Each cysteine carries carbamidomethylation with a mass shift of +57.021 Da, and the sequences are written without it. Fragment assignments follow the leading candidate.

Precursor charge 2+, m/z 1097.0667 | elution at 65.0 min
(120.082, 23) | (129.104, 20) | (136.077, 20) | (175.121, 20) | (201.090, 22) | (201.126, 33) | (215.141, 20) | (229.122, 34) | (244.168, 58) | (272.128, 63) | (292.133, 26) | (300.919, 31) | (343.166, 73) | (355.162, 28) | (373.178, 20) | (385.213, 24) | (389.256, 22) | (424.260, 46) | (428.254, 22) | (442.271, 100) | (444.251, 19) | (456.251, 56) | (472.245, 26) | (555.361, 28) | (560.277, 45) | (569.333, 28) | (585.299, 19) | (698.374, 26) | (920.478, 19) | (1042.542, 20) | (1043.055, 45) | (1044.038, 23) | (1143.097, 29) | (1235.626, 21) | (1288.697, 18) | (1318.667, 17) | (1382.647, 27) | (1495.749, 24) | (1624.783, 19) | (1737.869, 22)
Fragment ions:
129.104,y1-H2O
136.077,Imm-Y
201.090,b2
201.126,TV internal
244.168,y2
272.128,b3
343.166,b4
385.213,EAAI internal
424.260,y4-H2O
428.254,a5
442.271,y4
456.251,b5
555.361,y5
569.333,b6
698.374,b7
920.478,y8
1235.626,y11
1318.667,y12-CH4SO
1382.647,y12
1495.749,y13
1624.783,y14
1737.869,y15
Suggested sequence: AEAAILELM(+15.99)DTVDSYIPTPK
Estimated probability: 0.99
PTMs: oxidation on M9
Molecular formula: C97H157N21O34S
Monoisotopic mass: 2192.0923 Da
Error: +12.1 ppm
Explained intensity: 62%
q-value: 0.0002
From protein: Elongation factor Tu (tuf, A0AAW9K4R7)

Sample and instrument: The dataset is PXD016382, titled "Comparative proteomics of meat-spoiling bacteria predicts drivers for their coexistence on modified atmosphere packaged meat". Experimental condition: material: bacterial cells; medium: meat simulation medium; time: exponential growth phase. Proteins were cut into peptides with trypsin. The peptide ions were fragmented by HCD; the mass spectrometer was Q Exactive HF-X.